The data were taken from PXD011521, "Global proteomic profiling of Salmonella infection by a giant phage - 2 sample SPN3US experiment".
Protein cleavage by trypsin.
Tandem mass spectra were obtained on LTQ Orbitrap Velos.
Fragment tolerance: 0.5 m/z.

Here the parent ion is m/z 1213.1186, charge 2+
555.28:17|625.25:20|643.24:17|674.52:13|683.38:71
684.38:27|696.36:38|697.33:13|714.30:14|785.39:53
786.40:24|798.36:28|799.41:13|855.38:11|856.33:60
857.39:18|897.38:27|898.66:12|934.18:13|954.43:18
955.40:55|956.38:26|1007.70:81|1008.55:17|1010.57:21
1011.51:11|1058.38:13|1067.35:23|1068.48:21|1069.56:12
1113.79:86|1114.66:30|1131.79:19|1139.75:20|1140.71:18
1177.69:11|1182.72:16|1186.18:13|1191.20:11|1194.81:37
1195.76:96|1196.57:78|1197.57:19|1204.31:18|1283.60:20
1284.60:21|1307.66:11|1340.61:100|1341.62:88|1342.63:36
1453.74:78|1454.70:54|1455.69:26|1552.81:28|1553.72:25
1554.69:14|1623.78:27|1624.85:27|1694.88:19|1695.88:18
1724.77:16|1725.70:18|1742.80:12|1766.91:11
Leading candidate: QAPDFTAAAVLGSGEIVDKFNFK
Estimated confidence: 99%
Monoisotopic mass: 2424.2325 Da
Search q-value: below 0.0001
Precursor neutral mass: 2424.223 Da
Residues whose order the peaks leave open: Q1-A2, P3-D4, T6-A7, S13-E15, F20-K23
Annotated peaks: y4 = 555.28 | b6-NH3 = 643.24 | y5 = 683.38 | y5 isotope = 684.38 | b7-NH3 = 714.30 | b8-NH3 = 785.39 | b8-NH3 isotope = 786.40 | y6 = 798.36 | y6 isotope = 799.41 | b9-H2O = 855.38 | b9-NH3 = 856.33 | b9-NH3 isotope = 857.39 | y7 = 897.38 | y18(2+) = 934.18 | b10-H2O = 954.43 | b10-NH3 = 955.40 | b10-NH3 isotope = 956.38 | y19(2+) = 1007.70 | y8 = 1010.57 | y8 isotope = 1011.51 | y21(2+) = 1113.79 | precursor-H2O(2+) = 1204.31 | y11 = 1283.60 | y12 = 1340.61 | y12 isotope = 1341.62 | y13 = 1453.74 | y13 isotope = 1454.70 | y14 = 1552.81 | y14 isotope = 1553.72 | y15 = 1623.78 | y15 isotope = 1624.85 | y16 = 1694.88 | y16 isotope = 1695.88 | b18-H2O = 1724.77 | b18-H2O isotope = 1725.70 | b18 = 1742.80